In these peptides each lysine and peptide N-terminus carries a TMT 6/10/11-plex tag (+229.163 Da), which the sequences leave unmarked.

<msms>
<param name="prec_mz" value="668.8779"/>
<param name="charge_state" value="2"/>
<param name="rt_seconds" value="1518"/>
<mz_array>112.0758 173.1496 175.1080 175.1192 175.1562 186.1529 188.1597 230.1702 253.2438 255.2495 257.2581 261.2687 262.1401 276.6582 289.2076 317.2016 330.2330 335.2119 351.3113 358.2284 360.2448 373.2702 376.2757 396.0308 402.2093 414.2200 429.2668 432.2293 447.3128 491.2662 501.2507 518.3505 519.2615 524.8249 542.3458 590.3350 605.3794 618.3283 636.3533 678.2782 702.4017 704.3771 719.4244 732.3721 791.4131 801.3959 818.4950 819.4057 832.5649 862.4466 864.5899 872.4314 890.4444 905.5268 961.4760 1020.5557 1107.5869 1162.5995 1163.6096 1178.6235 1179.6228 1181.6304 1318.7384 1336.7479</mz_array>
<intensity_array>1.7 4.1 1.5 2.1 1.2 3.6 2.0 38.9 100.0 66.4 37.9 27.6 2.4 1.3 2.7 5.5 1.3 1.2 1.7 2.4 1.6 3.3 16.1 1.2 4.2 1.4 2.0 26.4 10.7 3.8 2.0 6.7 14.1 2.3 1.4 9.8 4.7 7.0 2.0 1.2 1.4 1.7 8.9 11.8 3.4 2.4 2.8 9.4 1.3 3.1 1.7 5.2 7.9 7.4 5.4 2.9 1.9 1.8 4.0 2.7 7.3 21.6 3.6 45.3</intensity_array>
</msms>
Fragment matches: 376.2757 is y1 +K | 447.3128 is y2 +A | 518.3505 is y3 +A | 605.3794 is y4 +S | 719.4244 is y5 +N | 818.4950 is y6 +V | 905.5268 is y7 +S | 1020.5557 is y8 +D | 317.2016 is b1 +S | 432.2293 is b2 +D | 519.2615 is b3 +S | 618.3283 is b4 +V | 732.3721 is b5 +N | 819.4057 is b6 +S | 890.4444 is b7 +A | 961.4760 is b8 +A | 702.4017 is y5-NH3 | 414.2200 is b2-H2O | 501.2507 is b3-H2O | 801.3959 is b6-H2O | 872.4314 is b7-H2O | 289.2076 is a1 | 491.2662 is a3 | 590.3350 is a4 | 704.3771 is a5 | 791.4131 is a6 | 862.4466 is a7 | 1336.7479 is parent | 230.1702 is cleaved tag
Interpretation: SDSVNSAAK
Match probability: 0.99
Other possibilities: none close
PTMs: only the fixed ones
Chemical formula: C50[13C]8H99N13[15N]2O20
Error: +0.9 ppm
Explained intensity: 45%
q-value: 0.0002
Species: Pisum sativum
Order not shown by the fragments: none

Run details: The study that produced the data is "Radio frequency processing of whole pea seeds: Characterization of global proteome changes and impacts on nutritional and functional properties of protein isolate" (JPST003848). The biological material was derived from Lathyrus oleraceus subsp. oleraceus. Conditions of this sample: material: seed protein isolate. The peptides come from proteins digested with trypsin. Instrument: Q Exactive.